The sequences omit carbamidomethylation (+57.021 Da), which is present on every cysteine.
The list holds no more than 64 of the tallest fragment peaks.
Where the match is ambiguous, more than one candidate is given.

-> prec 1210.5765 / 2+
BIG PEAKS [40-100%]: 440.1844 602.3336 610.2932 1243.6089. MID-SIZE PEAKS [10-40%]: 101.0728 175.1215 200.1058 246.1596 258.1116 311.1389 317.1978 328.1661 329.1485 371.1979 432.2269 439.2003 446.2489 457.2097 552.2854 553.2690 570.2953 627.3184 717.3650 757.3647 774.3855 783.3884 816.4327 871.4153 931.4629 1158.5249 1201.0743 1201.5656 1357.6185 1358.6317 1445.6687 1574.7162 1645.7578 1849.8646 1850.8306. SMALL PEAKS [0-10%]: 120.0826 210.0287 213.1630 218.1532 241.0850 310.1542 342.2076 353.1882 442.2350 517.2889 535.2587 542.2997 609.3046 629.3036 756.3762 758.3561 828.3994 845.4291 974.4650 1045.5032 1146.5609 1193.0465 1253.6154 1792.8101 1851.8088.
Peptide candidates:
* QAQELGFAESDPTNDVDGIDAAR with an M+1 precursor (good, 90%)
Modifications: none; Formula: C100H155N29O41; Calculated mass: 2418.0935 Da
Fragment matches:
m/z 1243.6089: y12
m/z 602.3336: y6
m/z 440.1844: b4-NH3
m/z 610.2932: b6-NH3
m/z 432.2269: y4
m/z 1201.5656: parent-NH3 2+
m/z 317.1978: y3
m/z 311.1389: b3-NH3
m/z 1445.6687: y14
m/z 457.2097: b4
m/z 1645.7578: y16
m/z 717.3650: y7
m/z 328.1661: b3
m/z 553.2690: b5-NH3
m/z 1358.6317: y13
m/z 258.1116: internal-QE
m/z 1574.7162: y15
m/z 1849.8646: y18
m/z 816.4327: y8
m/z 1201.0743: parent-H2O 2+
m/z 439.2003: b4-H2O
m/z 175.1215: y1
m/z 570.2953: b5
m/z 371.1979: internal-QEL
m/z 757.3647: b7-NH3
m/z 101.0728: a1
m/z 774.3855: b7
m/z 200.1058: b2
m/z 931.4629: y9
m/z 1158.5249: b11-H2O
m/z 246.1596: y2
m/z 552.2854: b5-H2O
m/z 627.3184: b6
m/z 329.1485: internal-AQE
m/z 1357.6185: b13-NH3
m/z 845.4291: b8
m/z 120.0826: imm F
m/z 1045.5032: y10
m/z 974.4650: b9
m/z 828.3994: b8-NH3
m/z 353.1882: internal-QEL-H2O
m/z 1792.8101: y17
m/z 1146.5609: y11
m/z 310.1542: b3-H2O
m/z 542.2997: a5
m/z 442.2350: internal-AQEL
m/z 609.3046: b6-H2O
m/z 756.3762: b7-H2O

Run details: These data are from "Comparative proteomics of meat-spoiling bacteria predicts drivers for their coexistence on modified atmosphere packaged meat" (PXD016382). Conditions of this sample: material: bacterial cells; medium: meat simulation medium; time: exponential growth phase. Proteins were proteolysed with trypsin. How were the spectra acquired? On Q Exactive HF-X, using HCD.